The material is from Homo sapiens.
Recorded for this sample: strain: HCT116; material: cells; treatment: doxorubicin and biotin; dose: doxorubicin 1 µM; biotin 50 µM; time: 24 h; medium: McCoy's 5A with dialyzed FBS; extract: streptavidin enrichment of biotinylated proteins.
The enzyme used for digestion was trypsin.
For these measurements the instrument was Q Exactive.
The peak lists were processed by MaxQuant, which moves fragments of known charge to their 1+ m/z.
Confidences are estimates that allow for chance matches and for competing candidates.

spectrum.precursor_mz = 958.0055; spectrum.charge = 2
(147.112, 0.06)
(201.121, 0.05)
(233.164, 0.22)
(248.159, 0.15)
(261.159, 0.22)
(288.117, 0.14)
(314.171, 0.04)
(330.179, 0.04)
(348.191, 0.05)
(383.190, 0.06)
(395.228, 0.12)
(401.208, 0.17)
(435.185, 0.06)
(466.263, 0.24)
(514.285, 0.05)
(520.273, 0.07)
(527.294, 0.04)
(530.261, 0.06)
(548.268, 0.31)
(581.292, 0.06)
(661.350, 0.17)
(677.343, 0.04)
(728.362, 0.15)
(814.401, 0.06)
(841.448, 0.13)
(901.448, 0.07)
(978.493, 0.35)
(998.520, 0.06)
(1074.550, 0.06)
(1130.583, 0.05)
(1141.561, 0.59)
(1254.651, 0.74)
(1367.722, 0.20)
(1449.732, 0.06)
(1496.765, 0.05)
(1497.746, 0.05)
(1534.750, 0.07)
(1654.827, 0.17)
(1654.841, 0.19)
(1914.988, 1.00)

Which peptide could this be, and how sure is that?
IFSAEIIYHLFDAFTK, confident

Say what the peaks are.
y1 147.112; a2 233.164; y2 248.159; b2 261.159; int(SAE) 288.117; int(AEI) 314.171; b3-H2O 330.179; b3 348.191; y3 395.228; b4-H2O 401.208; int(FSAE) 435.185; y4 466.263; a5 520.273; int(IIYH) 527.294; b5-H2O 530.261; b5 548.268; y5 581.292; b6 661.350; y6 728.362; y7 841.448; y15^2 901.448; y8 978.493; b9 1074.550; y9 1141.561; y10 1254.651; y11 1367.722; b12 1449.732; y12 1496.765; y14 1654.841; parent 1914.988